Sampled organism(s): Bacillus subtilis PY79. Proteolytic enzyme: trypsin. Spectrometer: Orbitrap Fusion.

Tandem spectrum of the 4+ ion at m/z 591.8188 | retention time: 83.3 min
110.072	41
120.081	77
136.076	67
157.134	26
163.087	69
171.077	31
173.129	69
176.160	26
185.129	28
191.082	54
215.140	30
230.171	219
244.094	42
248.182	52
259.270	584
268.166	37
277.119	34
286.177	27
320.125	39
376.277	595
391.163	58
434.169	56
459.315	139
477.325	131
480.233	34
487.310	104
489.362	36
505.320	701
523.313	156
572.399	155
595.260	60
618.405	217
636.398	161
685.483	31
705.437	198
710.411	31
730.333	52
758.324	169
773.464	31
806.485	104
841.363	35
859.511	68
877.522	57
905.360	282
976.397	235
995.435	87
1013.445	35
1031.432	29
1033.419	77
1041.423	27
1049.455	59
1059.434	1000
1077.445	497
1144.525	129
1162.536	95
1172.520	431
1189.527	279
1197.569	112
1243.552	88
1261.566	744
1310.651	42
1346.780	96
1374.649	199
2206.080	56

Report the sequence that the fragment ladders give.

The 4+ precursor ion, m/z 591.8188, has neutral mass 2363.246 Da.

With water plus a proton (19.018) as the starting point, the y ladder from the C-terminus reads:
y1 376.277: +357.259 = K(+229.16)
y2 505.320: +129.043 = E
y3 618.405: +113.085 = L/I
y4 705.437: +87.032 = S
y5 806.485: +101.048 = T
y6 877.522: +71.037 = A
Last y ion to whole peptide (MH+): 1486.73 = an open gap

b series, N-terminal end first, starting from the mass of a proton (1.007):
b 480.233: +479.226 = an open gap
b 595.260: +115.027 = D
b 758.324: +163.064 = Y
b 905.360: +147.036 = M(+15.99)
b 976.397: +71.037 = A
b 1077.445: +101.048 = T
b 1261.566: +184.121 = possibly A + L/I
b 1374.649: +113.083 = L/I

From b 1374.649, y 877.522 and the neutral mass: 113.09 = L/I

These singly charged ions give only part of the sequence: <gap 479.226>DYM(+15.99)AT<gap 184.121>LLATSLEK(+229.16). Mass does not tell L from I, so L stands for either.

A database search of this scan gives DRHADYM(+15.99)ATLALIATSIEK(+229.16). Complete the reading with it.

DRHA weighs 479.224, for the gap of 479.226.
LA weighs 184.121, for the gap of 184.121.
Peptide mass: 2363.236 Da (calculated).

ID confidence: 99%
What each peak is:
110.072	Imm-H
136.076	Imm-Y
157.134	int LA-CO
185.129	int LA
215.140	int TL
230.171	intact tag
268.166	int ATL-H2O
286.177	int ATL
376.277	y1
480.233	b4
487.310	y2-H2O
505.320	y2
595.260	b5
618.405	y3
705.437	y4
730.333	a6
758.324	b6
806.485	y5
841.363	b7-CH4SO
859.511	y6-H2O
877.522	y6
905.360	b7
976.397	b8
1013.445	b9-CH4SO
1049.455	a9
1059.434	b9-H2O
1077.445	b9
1172.520	b10-H2O
1197.569	b11-CH4SO
1243.552	b11-H2O
1261.566	b11
1310.651	b12-CH4SO
1374.649	b12